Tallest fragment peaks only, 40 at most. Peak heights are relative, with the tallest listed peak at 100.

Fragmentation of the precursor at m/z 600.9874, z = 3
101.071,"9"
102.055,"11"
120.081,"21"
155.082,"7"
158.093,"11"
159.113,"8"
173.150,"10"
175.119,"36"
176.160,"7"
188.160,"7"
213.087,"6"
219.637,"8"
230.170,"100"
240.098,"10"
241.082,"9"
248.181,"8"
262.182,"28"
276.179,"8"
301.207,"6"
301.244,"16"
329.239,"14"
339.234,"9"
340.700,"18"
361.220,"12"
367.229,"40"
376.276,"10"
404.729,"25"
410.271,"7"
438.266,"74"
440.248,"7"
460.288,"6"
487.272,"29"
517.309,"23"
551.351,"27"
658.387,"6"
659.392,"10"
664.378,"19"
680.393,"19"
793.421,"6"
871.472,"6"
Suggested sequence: [+229.1629]-HALEQAEEFGVSVR
Conf.: 0.99
Alternative assignments: nothing close
Chemical formula: C76[13C]4H126N21[15N]O25
Precursor mass error: +1.9 ppm
Matched intensity: 71%
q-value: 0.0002
Source protein: magnesium chelatase (EMIHUDRAFT_309350, R1F8J6)
Protein positions: 1072-1085
Protein's organism: Emiliania huxleyi
Measured neutral mass: 1799.940 Da
Residues the ladder does not order: S12-V13
Peaks accounted for: 175.119 -> y1, 361.220 -> y3, 460.288 -> y4, 517.309 -> y5, 664.378 -> y6, 793.421 -> y7, 367.229 -> b1, 438.266 -> b2, 219.637 -> b2^2, 551.351 -> b3, 276.179 -> b3^2, 680.393 -> b4, 340.700 -> b4^2, 404.729 -> b5^2, 440.248 -> b6^2, 158.093 -> y1-NH3, 339.234 -> a1, 410.271 -> a2, 101.071 -> immonium Q, 102.055 -> immonium E, 120.081 -> immonium F, 230.170 -> cleaved tag

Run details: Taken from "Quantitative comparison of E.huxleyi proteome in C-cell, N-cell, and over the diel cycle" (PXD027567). Taxon: Emiliania huxleyi. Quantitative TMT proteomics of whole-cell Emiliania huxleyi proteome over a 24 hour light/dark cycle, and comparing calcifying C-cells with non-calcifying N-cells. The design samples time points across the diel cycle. Digestion was done with trypsin. MS2 spectra: HCD, acquired on Q Exactive HF.